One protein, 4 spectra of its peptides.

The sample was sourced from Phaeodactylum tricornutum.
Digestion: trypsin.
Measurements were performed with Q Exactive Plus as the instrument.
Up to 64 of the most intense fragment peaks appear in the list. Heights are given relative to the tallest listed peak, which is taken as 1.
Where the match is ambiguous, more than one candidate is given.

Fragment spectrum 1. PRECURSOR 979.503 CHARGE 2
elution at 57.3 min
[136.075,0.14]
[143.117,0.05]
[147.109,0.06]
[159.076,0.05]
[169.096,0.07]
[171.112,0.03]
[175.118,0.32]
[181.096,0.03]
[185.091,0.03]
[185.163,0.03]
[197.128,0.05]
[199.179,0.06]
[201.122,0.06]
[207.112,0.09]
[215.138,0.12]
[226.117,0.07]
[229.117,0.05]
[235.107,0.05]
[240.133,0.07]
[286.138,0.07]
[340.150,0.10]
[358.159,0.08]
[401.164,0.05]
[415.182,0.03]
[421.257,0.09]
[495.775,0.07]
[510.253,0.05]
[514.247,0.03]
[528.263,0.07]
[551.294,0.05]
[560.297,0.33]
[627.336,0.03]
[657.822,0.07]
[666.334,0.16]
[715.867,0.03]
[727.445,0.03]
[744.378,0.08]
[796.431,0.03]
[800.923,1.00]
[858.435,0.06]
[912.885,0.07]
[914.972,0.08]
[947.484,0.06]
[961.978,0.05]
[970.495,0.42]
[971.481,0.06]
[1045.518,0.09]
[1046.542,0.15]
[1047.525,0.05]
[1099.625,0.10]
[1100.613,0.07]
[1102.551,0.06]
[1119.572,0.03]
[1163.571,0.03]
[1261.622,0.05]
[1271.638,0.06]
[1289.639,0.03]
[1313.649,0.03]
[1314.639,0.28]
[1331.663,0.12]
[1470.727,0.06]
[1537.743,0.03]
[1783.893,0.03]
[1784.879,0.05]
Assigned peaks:
y1+ +R	175.12
y3+ +VF	421.26
y8++	495.78
y9+ +E	1119.57
y9++	560.30
y11+ +PD	1331.66
y11++	666.33
y12++ +V	715.87
y13++ +G	744.38
y14++ +I	800.92
y15++ +D	858.44
y16++ +I	914.97
b3+ +EID	358.16
b5+ +IG	528.26
b6+ +V	627.34
b14+	1537.74
b16+ +VF	1783.89
y9-NH3+	1102.55
y9-H2O++	551.29
y11-H2O+	1313.65
y11-NH3+	1314.64
y11-NH3++	657.82
y13-NH3+	1470.73
b3-H2O+	340.15
b5-H2O+	510.25
a2+	215.14
parent-H2O++	970.50
internal IG-CO	143.12
internal IG	171.11
internal VP	197.13
internal ID-CO	201.12
internal ID	229.12
internal DIG	286.14
Rank 1: EIDIGVPDENGRLEVFR - 99%

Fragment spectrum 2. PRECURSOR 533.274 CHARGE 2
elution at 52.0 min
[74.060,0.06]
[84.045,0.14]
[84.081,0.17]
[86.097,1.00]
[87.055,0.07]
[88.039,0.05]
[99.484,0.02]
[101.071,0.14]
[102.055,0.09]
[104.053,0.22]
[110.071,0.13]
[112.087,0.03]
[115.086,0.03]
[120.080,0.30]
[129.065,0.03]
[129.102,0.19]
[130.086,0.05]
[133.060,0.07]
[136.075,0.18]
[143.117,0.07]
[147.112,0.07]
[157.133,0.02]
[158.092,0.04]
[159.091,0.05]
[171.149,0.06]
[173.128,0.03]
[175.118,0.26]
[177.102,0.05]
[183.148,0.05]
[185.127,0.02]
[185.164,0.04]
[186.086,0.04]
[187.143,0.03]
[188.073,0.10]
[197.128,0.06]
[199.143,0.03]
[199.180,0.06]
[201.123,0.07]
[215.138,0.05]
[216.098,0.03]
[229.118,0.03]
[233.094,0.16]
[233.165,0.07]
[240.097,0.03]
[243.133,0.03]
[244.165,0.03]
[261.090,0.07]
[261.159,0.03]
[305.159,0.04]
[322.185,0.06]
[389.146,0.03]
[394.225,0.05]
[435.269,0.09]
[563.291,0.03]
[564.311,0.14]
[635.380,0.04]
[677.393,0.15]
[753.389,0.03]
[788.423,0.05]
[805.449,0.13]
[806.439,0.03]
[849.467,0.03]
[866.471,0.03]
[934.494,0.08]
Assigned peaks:
y1+ +R	175.12
y2+ +F	322.19
y3+ +L	435.27
y4+ +E	564.31
y5+ +L	677.39
y6+ +Q	805.45
y7+ +E	934.49
b2+ +ME	261.09
b3+ +Q	389.15
y1-NH3+	158.09
y2-NH3+	305.16
y6-NH3+	788.42
y6-H2O++	394.23
a2+	233.09
internal LE-CO	215.14
internal LF-CO	233.17
internal LE	243.13
internal LF	261.16
imm(E-H2O)	84.05
imm(L/I)	86.10
imm(Q)	101.07
imm(E)	102.06
imm(M)	104.05
imm(R-NH3)	112.09
imm(F)	120.08
Rank 1: MEQLELFR - 99%

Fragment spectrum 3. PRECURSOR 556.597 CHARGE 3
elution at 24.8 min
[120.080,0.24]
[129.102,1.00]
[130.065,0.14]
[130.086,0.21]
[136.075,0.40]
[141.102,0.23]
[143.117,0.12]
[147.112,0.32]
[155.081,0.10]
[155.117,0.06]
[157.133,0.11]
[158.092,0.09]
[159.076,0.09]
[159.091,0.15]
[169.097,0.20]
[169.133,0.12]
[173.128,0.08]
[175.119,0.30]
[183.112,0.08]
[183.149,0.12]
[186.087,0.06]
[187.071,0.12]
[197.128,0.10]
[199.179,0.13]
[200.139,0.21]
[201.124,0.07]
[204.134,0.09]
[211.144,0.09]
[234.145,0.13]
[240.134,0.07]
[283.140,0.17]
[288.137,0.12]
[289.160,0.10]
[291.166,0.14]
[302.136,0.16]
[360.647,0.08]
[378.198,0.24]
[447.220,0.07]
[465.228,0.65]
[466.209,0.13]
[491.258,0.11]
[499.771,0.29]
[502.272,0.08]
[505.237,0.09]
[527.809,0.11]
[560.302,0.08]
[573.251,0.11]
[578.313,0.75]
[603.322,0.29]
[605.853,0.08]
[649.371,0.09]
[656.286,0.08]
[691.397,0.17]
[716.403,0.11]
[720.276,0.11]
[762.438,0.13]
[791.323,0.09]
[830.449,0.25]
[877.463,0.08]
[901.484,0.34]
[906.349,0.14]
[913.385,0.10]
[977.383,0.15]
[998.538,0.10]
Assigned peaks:
y1+ +K	147.11
y2+ +S	234.15
y3+ +G	291.17
y4+ +S	378.20
y5+ +S	465.23
y6+ +L	578.31
y7+ +I	691.40
y8+ +A	762.44
y9+ +D	877.46
b2+ +AK	200.14
b5+ +DEE	573.25
b6++ +M[Oxidation]	360.65
b7+ +A	791.32
b8+ +D	906.35
b9+ +A	977.38
y1-H2O+	129.10
y1-NH3+	130.09
y5-H2O+	447.22
y6-H2O+	560.30
b2-NH3+	183.11
b6-CH4SO+	656.29
b9-CH4SO+	913.39
Rank 1: AKDEEM[Oxidation]ADAILSSGSK - 99%
Probable co-eluting peptide: LPANLTQAQR (2+), giving y1+ 175.12, b2+ 211.14, y4+ 502.27, y5+ 603.32, y6+ 716.40, y7+ 830.45, y8+ 901.48, y9+ 998.54

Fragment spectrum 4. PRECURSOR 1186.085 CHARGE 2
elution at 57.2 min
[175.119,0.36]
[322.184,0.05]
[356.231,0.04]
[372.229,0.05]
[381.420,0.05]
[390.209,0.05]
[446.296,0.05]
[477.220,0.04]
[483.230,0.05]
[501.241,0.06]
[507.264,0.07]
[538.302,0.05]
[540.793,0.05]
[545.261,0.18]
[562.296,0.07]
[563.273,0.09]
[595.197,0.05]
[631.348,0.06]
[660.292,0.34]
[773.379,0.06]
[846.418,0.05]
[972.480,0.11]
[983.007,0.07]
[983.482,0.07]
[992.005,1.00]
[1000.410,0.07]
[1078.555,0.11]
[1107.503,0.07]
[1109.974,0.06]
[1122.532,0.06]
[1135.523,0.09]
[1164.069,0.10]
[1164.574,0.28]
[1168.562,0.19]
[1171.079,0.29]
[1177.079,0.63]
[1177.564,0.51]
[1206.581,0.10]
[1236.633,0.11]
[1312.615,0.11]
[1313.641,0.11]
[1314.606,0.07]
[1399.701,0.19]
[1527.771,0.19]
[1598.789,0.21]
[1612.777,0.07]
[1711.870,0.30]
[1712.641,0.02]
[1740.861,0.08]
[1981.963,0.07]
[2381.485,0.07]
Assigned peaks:
y1+ +R	175.12
y3+ +QS	390.21
y5+ +LQ	631.35
y9+	1078.56
y11+ +AS	1236.63
y12+ +Y	1399.70
y13+ +Q	1527.77
y14+ +A	1598.79
y15+ +L	1711.87
y17++ +RD	992.01
b5+	545.26
b6+ +D	660.29
b7+ +L	773.38
b9+ +AQ	972.48
b10+ +Y	1135.52
b11+ +A	1206.58
b18+	1981.96
y4-NH3+	501.24
y17-H2O++	983.01
y17-NH3++	983.48
parent-H2O++	1177.08
parent-NH3++	1177.56
Rank 1: SVSDRDLAQYASFAQTLQQSR - 99%

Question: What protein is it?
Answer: Cell division cycle protein 48 (hCdc48, B5Y3R0).

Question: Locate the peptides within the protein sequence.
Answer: AKDEEMADAILSSGSK (2-17), MEQLELFR (44-51), EIDIGVPDENGRLEVFR (363-379), SVSDRDLAQYASFAQTLQQSR (746-766).

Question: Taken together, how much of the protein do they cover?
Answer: 8% (62 of 806 residues).